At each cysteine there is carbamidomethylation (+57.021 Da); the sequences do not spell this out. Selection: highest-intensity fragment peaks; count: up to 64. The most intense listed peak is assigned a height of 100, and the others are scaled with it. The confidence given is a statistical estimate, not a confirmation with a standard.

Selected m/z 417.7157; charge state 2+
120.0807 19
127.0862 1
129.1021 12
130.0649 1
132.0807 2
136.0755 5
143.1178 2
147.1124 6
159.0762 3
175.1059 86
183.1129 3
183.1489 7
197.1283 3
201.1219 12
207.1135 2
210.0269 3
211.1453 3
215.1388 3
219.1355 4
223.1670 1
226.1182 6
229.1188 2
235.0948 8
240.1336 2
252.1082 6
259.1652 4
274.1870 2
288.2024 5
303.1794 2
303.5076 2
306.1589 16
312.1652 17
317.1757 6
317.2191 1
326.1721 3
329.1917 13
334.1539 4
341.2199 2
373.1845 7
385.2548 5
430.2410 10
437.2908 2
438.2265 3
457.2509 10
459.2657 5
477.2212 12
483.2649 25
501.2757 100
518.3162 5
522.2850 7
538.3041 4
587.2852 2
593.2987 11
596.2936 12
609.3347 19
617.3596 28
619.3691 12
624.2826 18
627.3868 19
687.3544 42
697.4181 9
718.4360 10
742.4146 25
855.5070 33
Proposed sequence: FWATPGR (confident)
Elemental formula: C40H55N11O9; Error: -1.9 ppm; Intensity explained: 34%; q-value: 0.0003; From protein: Uncharacterized protein (CHLRE_13g576400v5, A8HT91); Protein positions: 185-191; Measured neutral mass: 833.417 Da; Residues the ladder does not order: P5-R7
Annotated peaks: 329.19 [y3] | 430.24 [y4] | 501.28 [y5] | 687.35 [y6] | 334.15 [b2] | 312.17 [y3-NH3] | 483.26 [y5-H2O] | 306.16 [a2] | 120.08 [imm F]

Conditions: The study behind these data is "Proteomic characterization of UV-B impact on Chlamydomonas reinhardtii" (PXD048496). Organism of origin: Chlamydomonas reinhardtii. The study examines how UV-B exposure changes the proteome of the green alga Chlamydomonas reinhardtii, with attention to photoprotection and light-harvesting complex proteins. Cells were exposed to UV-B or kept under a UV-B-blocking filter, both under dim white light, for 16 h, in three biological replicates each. The sample: material: cells, membrane-enriched pellet; treatment: control (UV-B blocked); time: 16 h; medium: High Salt Medium. Peptides were generated by digestion with trypsin. Recorded on Q Exactive HF.